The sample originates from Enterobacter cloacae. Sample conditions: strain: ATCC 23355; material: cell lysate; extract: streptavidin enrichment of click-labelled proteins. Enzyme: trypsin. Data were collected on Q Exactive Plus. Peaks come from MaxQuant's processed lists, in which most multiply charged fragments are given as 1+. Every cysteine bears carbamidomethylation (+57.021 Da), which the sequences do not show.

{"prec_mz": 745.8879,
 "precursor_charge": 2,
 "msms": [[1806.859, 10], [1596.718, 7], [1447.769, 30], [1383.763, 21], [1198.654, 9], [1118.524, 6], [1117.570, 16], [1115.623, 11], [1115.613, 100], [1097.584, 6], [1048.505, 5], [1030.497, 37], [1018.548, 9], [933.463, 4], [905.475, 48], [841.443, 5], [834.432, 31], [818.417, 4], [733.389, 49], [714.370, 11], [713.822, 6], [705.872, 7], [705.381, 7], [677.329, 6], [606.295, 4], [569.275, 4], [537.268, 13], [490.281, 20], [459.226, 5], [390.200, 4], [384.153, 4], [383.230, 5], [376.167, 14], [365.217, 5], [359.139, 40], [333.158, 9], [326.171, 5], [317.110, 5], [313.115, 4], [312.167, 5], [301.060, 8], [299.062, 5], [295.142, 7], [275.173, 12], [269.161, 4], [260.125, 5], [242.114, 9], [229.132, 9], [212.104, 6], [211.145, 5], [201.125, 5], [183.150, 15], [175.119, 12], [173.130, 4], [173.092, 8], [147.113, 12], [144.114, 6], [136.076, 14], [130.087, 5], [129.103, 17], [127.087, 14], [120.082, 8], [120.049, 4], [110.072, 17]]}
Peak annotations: 1115.613 y11 | 733.389 y7 | 905.475 y9 | 359.139 b3-NH3 | 834.432 y8 | 129.103 y1-H2O | 183.150 internal PI-CO | 376.167 b3 | 537.268 y5 | 275.173 y3 | 147.113 y1 | 229.132 b2 | 1198.654 y12-CH4SO | 1018.548 y10 | 173.092 internal AT | 120.082 imm F | 144.114 a1 | 212.104 b2-NH3 | 130.087 y1-NH3 | 383.230 internal PIAT | 211.145 internal PI | 459.226 internal PVFD | 201.125 y2-NH3 | 312.167 b3-CH4SO | 569.275 b5-NH3 | 390.200 y4
Top candidate: K(+43.01)GM(+15.99)PIATPVFDGAK
Confidence: highly likely, 90%
Mods: carbamylation on K1 and oxidation on M3; Chemical formula: C66H107N17O20S; Theoretical neutral mass: 1489.7599 Da; Bonds covered: 10 of 13; Measured neutral mass: 1489.761 Da